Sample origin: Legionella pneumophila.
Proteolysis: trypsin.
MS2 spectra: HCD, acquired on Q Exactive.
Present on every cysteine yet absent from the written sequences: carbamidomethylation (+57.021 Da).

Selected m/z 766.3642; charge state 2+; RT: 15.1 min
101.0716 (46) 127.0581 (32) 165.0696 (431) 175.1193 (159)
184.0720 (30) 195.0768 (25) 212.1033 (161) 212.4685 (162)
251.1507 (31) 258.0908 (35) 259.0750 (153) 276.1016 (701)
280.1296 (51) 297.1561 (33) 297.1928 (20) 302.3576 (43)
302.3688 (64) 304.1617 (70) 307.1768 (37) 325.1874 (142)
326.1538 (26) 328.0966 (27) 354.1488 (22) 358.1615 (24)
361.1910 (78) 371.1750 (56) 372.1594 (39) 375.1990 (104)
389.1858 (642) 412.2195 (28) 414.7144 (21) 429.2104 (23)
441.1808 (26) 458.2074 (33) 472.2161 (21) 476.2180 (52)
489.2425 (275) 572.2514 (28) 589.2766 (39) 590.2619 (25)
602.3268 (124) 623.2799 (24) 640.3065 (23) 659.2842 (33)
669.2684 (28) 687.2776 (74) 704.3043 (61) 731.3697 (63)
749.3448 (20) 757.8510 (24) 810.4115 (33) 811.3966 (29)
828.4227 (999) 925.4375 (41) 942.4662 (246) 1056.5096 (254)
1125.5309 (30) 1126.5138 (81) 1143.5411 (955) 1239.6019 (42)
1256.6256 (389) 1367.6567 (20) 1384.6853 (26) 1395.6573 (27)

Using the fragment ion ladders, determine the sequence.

The precursor at m/z 766.3642, charge 2+, has a neutral mass of 1530.714 Da.

The y-ion series, read from the C-terminus, with a start of 19.018 (water plus a proton):
y1 175.1193: +156.1015 = R
y2 304.1617: +129.0424 = E
y3 375.1990: +71.0373 = A
y4 489.2425: +114.0435 = N
y5 602.3268: +113.0843 = L/I
y6 731.3697: +129.0429 = E
y7 828.4227: +97.0530 = P
y8 942.4662: +114.0435 = N
y9 1056.5096: +114.0434 = N
y10 1143.5411: +87.0315 = S
y11 1256.6256: +113.0845 = L/I
y12 1384.6853: +128.0597 = Q
Between the last y ion and the whole peptide (MH+): 147.04 = M(+15.99)

For the b series, read from the N-terminus and start from a proton (1.007):
b2 276.1016: +275.0943 = a gap (could be M(+15.99) + Q, in either order)
b3 389.1858: +113.0842 = L/I
b4 476.2180: +87.0322 = S
b5 590.2619: +114.0439 = N
b6 704.3043: +114.0424 = N

Record: peptide M[Oxidation]QISNNPEINAER, matched; mass 1530.710 Da, calculated. Caveat: nothing in these steps tells L from I.

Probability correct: 99%
Annotation: {"y1": 175.1193, "y2": 304.1617, "y3": 375.1990, "y4": 489.2425, "y5": 602.3268, "y6": 731.3697, "y7": 828.4227, "y7++": 414.7144, "y8": 942.4662, "y9": 1056.5096, "y10": 1143.5411, "y11": 1256.6256, "y12": 1384.6853, "b2": 276.1016, "b3": 389.1858, "b4": 476.2180, "b5": 590.2619, "b6": 704.3043, "y4-NH3": 472.2161, "y7-H2O": 810.4115, "y7-NH3": 811.3966, "y8-NH3": 925.4375, "y10-H2O": 1125.5309, "y10-NH3": 1126.5138, "y11-NH3": 1239.6019, "y12-NH3": 1367.6567, "b2-CH4SO": 212.1033, "b2-H2O": 258.0908, "b2-NH3": 259.0750, "b3-CH4SO": 325.1874, "b3-H2O": 371.1750, "b3-NH3": 372.1594, "b4-CH4SO": 412.2195, "b4-H2O": 458.2074, "b5-H2O": 572.2514, "b6-CH4SO": 640.3065, "b6-NH3": 687.2776, "a3": 361.1910, "precursor-NH3++": 757.8510, "int. ISNN": 429.2104, "imm(Q)": 101.0716}